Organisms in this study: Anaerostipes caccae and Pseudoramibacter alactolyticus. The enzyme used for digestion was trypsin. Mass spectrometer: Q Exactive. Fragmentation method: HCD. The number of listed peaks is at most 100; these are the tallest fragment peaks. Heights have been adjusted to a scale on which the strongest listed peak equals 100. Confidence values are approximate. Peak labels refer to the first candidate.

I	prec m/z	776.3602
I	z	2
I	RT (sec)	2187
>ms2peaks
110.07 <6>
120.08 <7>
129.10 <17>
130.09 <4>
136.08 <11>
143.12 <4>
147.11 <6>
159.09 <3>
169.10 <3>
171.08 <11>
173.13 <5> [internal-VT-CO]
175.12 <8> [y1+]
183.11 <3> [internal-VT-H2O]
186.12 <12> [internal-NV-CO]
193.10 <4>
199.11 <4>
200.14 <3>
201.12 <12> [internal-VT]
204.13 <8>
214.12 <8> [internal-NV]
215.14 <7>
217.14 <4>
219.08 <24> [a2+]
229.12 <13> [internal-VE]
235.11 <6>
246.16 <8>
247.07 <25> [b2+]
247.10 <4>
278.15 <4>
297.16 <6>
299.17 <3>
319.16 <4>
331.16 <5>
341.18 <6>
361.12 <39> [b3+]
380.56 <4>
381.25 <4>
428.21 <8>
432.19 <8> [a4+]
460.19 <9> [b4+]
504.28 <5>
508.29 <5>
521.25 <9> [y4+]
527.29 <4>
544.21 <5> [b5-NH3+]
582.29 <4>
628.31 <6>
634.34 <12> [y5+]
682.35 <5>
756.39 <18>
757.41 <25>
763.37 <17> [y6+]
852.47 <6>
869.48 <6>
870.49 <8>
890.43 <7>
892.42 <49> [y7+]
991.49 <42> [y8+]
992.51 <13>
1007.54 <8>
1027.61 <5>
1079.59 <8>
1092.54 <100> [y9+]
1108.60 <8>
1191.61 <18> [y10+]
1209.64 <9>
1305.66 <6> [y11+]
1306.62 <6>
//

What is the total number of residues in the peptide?
13 amino acid residues.

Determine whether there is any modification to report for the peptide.
None.

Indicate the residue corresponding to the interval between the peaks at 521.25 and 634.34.
Gap of 113.09 observed, consistent with residue mass 113.08 for leucine or isoleucine (L/I).

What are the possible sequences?
- DMNVTVEEINMTR (prob. 99%)

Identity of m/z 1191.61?
The peak at m/z 1191.61 is assigned to y10+, which represents the last 10 residues (VTVEEINMTR), charge 1+.

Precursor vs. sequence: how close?
Error -0.7 ppm vs. calculated m/z 776.3607.